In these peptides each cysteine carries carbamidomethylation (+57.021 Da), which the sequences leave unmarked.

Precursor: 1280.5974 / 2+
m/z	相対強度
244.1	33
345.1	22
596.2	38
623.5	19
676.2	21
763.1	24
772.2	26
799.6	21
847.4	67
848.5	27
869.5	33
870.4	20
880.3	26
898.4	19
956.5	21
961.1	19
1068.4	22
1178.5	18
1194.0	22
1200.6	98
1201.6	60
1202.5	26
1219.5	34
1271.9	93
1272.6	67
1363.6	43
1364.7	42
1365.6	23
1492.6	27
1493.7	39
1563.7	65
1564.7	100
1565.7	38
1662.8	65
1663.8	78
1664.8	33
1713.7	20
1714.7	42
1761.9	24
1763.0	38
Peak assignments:
- 244.1: y2 +PK
- 345.1: y3 +T
- 596.2: y6 +PPG
- 847.4: y9 +PPG
- 1178.5: y12 +PFS
- 1492.6: y14 +E(+21.98)Y
- 1563.7: y15 +A
- 1662.8: y16 +V
- 1761.9: y17 +V
- 1194.0: y23^2
- 898.4: b9
- 1068.4: b11 +VA
- 1219.5: b12 +E(+21.98)
- 1713.7: b16
- 880.3: b9-H2O
- 1271.9: precursor-H2O^2
- 1272.6: precursor-NH3^2
- 848.5: y9 13C
- 1663.8: y16 13C
Rank 1: SSYSESSAVVAEYPFSPPGPPGTPK with a sodium ion in place of a proton (+21.982 Da); the site is not settled
Estimated confidence: tentative
Alternatives: none

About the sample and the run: The sample derives from Homo sapiens. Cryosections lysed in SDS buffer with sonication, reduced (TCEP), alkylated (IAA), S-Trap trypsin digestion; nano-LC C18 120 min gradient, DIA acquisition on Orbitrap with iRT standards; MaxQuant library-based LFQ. Digest: trypsin. The measurements used Orbitrap Fusion Lumos as the mass spectrometer and HCD for fragmentation. The fragment scans are low resolution (about ±0.5 m/z).